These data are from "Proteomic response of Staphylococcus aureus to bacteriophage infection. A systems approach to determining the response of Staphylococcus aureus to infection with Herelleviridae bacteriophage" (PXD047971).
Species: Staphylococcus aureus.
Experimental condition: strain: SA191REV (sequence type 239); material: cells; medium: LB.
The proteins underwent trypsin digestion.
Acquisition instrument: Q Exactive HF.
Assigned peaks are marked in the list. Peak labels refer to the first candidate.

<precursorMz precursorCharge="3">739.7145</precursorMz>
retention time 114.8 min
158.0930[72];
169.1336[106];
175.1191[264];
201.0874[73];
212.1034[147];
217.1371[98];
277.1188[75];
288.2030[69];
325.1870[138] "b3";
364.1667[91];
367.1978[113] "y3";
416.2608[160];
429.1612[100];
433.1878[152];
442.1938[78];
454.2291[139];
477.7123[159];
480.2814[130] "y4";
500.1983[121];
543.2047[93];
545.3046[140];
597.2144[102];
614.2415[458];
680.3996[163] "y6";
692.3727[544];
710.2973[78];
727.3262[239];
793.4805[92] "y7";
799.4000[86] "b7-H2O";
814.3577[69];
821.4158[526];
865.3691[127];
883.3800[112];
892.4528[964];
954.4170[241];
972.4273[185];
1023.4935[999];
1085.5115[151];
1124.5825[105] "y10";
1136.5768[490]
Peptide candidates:
1. IPNIEYSYISDELSILGYK, high
Mods: none
Chemical formula: C103H157N21O33
Calculated monoisotopic mass: 2216.1253 Da
Error: -1.6 ppm
Explained intensity: 10%
Neutral mass: 2216.122 Da
Stretches of unproven order: I1-N3, I4-I9, S10-E12, S14-I15, G17-K19